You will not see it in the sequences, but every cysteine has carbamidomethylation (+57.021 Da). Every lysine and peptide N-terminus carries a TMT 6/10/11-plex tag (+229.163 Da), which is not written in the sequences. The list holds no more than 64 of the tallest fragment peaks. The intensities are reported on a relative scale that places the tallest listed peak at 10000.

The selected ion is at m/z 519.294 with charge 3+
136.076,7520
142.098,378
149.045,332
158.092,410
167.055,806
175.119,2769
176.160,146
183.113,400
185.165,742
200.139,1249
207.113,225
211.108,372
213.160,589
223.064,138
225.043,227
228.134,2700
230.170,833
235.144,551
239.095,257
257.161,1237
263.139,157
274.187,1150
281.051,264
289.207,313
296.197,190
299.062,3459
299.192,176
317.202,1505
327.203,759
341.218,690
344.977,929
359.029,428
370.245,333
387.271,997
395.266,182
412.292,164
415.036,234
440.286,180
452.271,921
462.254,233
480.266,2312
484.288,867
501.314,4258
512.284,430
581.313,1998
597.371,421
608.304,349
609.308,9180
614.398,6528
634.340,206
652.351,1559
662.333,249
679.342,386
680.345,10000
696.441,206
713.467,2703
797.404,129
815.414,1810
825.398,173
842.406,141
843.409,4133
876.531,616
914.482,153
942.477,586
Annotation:
* 680.345 = b4
* 609.308 = b3
* 136.076 = Y immonium
* 614.398 = y5
* 501.314 = y4
* 843.409 = b5
* 175.119 = y1
* 713.467 = y6
* 228.134 = internal LN
* 480.266 = b2
* 581.313 = a3
* 815.414 = a5
* 652.351 = a4
* 317.202 = b1
* 200.139 = internal LN-CO
* 257.161 = y2-NH3
* 274.187 = y2
* 387.271 = y3
* 452.271 = a2
* 484.288 = y4-NH3
* 230.170 = whole tag
* 327.203 = internal VLN
* 185.165 = internal VL-CO
* 341.218 = internal LNI
* 876.531 = y7
* 213.160 = internal VL
* 942.477 = b6
* 235.144 = internal YV-CO
* 597.371 = y5-NH3
* 158.092 = y1-NH3
* 370.245 = y3-NH3
* 289.207 = a1
* 662.333 = b4-H2O
* 462.254 = b2-H2O
* 696.441 = y6-NH3
* 440.286 = internal VLNI
* 299.192 = y5-NH3++
* 825.398 = b5-H2O
* 263.139 = internal YV
* 914.482 = a6
Leading candidate: SYEAYVLNIVR (almost certain, 99%)
Modified residues: only the fixed ones
Elemental formula: C69[13C]4H115N16[15N]O20
Monoisotopic mass: 1554.8609 Da
Matched intensity: 87%
From protein: Sodium/potassium-transporting ATPase subunit beta-1 (ATP1B1, P05026)
Order taken from the database: none

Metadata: Species of origin: Homo sapiens. Proteolysis was carried out with trypsin. Mass spectrometer: Q Exactive. Fragmentation method: HCD.